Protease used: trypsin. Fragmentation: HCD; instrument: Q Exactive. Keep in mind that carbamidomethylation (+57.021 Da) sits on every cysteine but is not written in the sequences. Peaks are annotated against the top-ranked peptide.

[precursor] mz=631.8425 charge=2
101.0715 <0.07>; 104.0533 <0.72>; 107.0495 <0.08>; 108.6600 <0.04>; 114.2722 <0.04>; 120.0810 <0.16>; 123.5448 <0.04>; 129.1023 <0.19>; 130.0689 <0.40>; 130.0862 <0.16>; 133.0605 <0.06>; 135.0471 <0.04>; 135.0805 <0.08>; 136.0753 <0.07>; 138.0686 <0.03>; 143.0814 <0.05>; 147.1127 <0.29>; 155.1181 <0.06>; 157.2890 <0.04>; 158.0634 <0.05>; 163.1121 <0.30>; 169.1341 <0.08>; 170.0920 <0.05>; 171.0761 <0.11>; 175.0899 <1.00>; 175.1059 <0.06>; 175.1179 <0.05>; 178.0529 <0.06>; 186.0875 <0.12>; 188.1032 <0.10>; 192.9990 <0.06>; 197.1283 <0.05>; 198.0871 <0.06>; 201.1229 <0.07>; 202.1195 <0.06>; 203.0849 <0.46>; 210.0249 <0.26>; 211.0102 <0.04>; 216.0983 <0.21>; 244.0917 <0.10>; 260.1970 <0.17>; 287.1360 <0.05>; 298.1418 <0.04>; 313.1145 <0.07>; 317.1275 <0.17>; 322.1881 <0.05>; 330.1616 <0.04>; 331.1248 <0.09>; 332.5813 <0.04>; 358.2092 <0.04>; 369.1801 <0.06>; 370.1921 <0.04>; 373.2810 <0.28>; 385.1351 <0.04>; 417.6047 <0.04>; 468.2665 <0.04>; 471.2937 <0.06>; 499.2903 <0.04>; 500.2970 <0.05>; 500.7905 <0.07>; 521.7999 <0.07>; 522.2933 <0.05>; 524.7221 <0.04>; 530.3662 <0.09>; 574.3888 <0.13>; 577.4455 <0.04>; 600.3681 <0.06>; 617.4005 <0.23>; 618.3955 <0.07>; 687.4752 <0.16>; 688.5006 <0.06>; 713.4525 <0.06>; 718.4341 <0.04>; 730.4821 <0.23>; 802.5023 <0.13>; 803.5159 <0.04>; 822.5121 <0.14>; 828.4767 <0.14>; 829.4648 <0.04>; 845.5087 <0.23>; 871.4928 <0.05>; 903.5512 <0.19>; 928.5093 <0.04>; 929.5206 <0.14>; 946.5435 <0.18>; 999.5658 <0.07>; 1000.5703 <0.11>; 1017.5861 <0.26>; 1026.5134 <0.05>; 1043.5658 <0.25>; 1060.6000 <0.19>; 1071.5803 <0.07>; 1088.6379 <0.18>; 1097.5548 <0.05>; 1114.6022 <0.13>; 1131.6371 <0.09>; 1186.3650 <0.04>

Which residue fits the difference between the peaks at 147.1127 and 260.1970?
The spacing comes out at 113.0843. That corresponds to leucine or isoleucine (L/I), residue mass 113.0841.

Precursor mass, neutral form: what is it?
(m/z − 1.00728) × 2 = 1261.670 Da.

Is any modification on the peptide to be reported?
Yes, the peptide has citrullination on R8.

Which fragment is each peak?
y1	147.1127
y2	260.1970
y3	373.2810
y4	530.3662
y5	617.4005
y6	730.4821
y7	845.5087
y9	1060.6000
y10	1131.6371
b2	203.0849
b3	317.1275
y1-H2O	129.1023
y1-NH3	130.0862
y5-NH3	600.3681
y6-NH3	713.4525
y7-NH3	828.4767
y9-NH3	1043.5658
y9-H2O++	521.7999
y9-NH3++	522.2933
y10-NH3	1114.6022
a2	175.0899
AN internal	186.0875
NT-CO internal	188.1032
NT-H2O internal	198.0871
LS internal	201.1229
NT internal	216.0983
ANT internal	287.1360
NTD-H2O internal	313.1145
NTD internal	331.1248
LSR[Deamidated] internal	358.2092
LSR[Deamidated]L internal	471.2937
imm M	104.0533

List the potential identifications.
1. MANTDLSR[Deamidated]LLK (high)

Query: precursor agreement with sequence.
Calculation gives m/z 631.8423, hence an error of +0.3 ppm.

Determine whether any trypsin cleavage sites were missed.
None present.

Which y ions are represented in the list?
y1, y2, y3, y4, y5, y6, y7, y9 and y10.

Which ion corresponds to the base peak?
For m/z 175.0899, the assignment is a2: the first 2 residues (MA), charge 1+, minus CO.